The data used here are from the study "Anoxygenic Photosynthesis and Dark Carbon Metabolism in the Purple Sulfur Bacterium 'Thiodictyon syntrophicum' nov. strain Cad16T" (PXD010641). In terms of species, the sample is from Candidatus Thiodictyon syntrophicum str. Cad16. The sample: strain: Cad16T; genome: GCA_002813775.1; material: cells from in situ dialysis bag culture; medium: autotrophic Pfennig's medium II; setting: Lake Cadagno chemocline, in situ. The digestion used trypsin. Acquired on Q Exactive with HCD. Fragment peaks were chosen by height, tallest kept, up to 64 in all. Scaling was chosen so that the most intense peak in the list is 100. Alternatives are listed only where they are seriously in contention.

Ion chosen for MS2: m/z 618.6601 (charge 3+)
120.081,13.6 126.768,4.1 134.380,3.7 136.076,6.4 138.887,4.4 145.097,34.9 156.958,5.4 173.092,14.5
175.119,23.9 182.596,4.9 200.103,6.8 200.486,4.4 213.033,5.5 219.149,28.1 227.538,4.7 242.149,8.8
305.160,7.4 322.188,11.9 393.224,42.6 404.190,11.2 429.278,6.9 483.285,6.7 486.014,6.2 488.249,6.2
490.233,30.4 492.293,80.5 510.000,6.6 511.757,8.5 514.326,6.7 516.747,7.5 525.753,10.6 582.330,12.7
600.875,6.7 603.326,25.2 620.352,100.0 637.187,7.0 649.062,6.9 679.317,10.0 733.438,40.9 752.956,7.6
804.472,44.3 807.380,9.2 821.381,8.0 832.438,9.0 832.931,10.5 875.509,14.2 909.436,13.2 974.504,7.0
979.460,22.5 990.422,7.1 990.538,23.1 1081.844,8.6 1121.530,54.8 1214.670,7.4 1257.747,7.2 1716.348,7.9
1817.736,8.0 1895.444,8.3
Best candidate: TAQAAHNGLDAALQVAFR
Estimated confidence: 99%
PTMs: none
Precursor mass error: +2.2 ppm
Explained intensity: 70%
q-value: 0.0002
Protein match: K(+)-insensitive pyrophosphate-energized proton pump (hppA, A0A2K8U2T9)
Position in protein: 107-124
Species: Candidatus Thiodictyon
Matched peaks: immonium F = 120.081, a2 = 145.097, b2 = 173.092, y1 = 175.119, AQ internal = 200.103, LQ internal = 242.149, y2-NH3 = 305.160, y2 = 322.188, y3 = 393.224, b10++ = 490.233, y4 = 492.293, b11-H2O++ = 516.747, b11++ = 525.753, y5-NH3 = 603.326, y5 = 620.352, y6 = 733.438, y7 = 804.472, y16-H2O++ = 832.438, y16-NH3++ = 832.931, y8 = 875.509, b10 = 979.460, y9 = 990.538, b12 = 1121.530